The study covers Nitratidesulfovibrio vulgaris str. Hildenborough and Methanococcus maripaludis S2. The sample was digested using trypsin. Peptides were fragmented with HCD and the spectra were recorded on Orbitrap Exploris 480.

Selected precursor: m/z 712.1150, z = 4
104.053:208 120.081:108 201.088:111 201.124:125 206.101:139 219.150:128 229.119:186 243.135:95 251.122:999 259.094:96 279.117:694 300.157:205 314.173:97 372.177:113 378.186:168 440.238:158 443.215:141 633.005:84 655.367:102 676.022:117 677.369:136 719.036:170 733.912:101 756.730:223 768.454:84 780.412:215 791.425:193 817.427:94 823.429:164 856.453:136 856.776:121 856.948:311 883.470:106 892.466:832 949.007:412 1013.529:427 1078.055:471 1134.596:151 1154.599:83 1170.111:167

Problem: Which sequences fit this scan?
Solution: MFVEALEEIAMDIAKEAADLSKHAGR
Chance of being right: 99%

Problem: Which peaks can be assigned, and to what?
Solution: [(104.05, "imm(M)"), (120.08, "imm(F)"), (201.09, "int(EA)"), (201.12, "int(LS)"), (229.12, "int(VE)"), (243.14, "int(LE)"), (251.12, "a2"), (259.09, "int(EE)"), (279.12, "b2"), (300.16, "int(VEA)"), (314.17, "int(EAL)"), (372.18, "int(LEE)"), (378.19, "b3"), (440.24, "y4"), (443.22, "int(EALE)"), (633.01, "y18(3+)"), (655.37, "y6"), (676.02, "y19(3+)"), (677.37, "y13(2+)"), (719.04, "y20(3+)"), (733.91, "y14(2+)"), (756.73, "y21(3+)"), (768.45, "y7"), (780.41, "y22(3+)"), (791.43, "y15(2+)"), (823.43, "y23(3+)"), (856.45, "y24(3+)"), (856.95, "y16(2+)"), (892.47, "y17(2+)"), (949.01, "y18(2+)"), (1013.53, "y19(2+)"), (1078.06, "y20(2+)"), (1134.60, "y21(2+)"), (1154.60, "y11"), (1170.11, "y22(2+)")]

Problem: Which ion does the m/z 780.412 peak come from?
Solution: m/z 780.412 is labelled y22(3+), which refers to the last 22 residues (ALEEIAMDIAKEAADLSKHAGR), charge 3+.